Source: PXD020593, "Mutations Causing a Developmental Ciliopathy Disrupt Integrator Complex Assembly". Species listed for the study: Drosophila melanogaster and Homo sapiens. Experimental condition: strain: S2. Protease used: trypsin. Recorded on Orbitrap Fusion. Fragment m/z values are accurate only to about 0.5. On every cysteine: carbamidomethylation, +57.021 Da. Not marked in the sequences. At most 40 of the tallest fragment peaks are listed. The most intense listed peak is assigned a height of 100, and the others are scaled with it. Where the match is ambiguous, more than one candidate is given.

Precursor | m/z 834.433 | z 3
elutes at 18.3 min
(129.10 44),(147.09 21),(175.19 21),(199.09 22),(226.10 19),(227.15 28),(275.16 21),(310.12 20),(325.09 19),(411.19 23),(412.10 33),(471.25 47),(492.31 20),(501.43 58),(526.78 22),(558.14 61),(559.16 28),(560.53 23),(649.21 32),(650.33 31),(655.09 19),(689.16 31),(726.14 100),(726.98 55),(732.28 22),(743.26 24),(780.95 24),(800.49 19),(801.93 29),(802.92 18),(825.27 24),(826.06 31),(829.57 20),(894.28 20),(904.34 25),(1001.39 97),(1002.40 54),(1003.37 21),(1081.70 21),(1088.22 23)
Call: LLLAQQQQQSTSSSPATSSSPVQK (prob. 0.99)
Mods: none | Molecular formula: C104H177N31O40 | Theoretical neutral mass: 2500.2769 Da | Bond coverage: 11 of 23 | Taxon: Drosophila melanogaster | Measured neutral mass: 2500.277 Da | Stretches of unproven order: S10-S14, A16-T17, P21-V22
Annotation: 147.09 -> y1, 199.09 -> a2, 227.15 -> b2, 275.16 -> y2, 411.19 -> b4, 471.25 -> y4, 501.43 -> y10^2, 558.14 -> y5, 559.16 -> y5+i, 726.14 -> y15^2, 732.28 -> y7, 780.95 -> y16-H2O^2, 826.06 -> b16-H2O^2, 904.34 -> y9, 1001.39 -> y10, 1002.40 -> y10+i, 1081.70 -> y21^2